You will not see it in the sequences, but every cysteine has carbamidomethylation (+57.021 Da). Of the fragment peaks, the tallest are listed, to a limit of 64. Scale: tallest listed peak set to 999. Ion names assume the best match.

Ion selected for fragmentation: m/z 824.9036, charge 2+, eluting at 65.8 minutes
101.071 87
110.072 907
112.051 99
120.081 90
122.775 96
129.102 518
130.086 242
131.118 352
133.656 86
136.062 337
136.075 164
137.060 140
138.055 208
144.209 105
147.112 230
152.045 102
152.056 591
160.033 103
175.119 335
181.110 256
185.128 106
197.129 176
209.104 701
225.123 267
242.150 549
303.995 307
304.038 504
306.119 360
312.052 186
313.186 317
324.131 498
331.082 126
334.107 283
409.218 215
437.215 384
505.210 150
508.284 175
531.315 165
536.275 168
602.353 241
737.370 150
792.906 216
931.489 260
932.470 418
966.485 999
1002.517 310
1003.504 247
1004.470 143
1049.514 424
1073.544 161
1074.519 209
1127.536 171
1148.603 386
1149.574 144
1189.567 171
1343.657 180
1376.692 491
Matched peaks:
175.119	y1
966.485	y8
209.104	b2
324.131	b3
437.215	b4
1148.603	y10-64
306.119	b3-18
181.110	a2
409.218	a4
792.906	precursor-64^2+
110.072	imm H
136.075	imm Y
Sequence: HADIVM[+15.9949]PITTSYER
How sure: probable
Calculated monoisotopic mass: 1647.7927 Da | Precursor mass error: -0.0 ppm | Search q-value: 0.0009 | Taxon: Helicobacter cinaedi | Observed mass: 1647.793 Da | Order not shown by the fragments: H1-A2, V5-M6, P7-E13

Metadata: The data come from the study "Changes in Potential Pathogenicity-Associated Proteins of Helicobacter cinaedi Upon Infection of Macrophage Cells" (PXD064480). Organism of origin: Helicobacter cinaedi CCUG 18818 = ATCC BAA-847. Recorded for this sample: strain: ATCC BAA-847. The protease here was trypsin. The mass spectrometer was Q Exactive HF.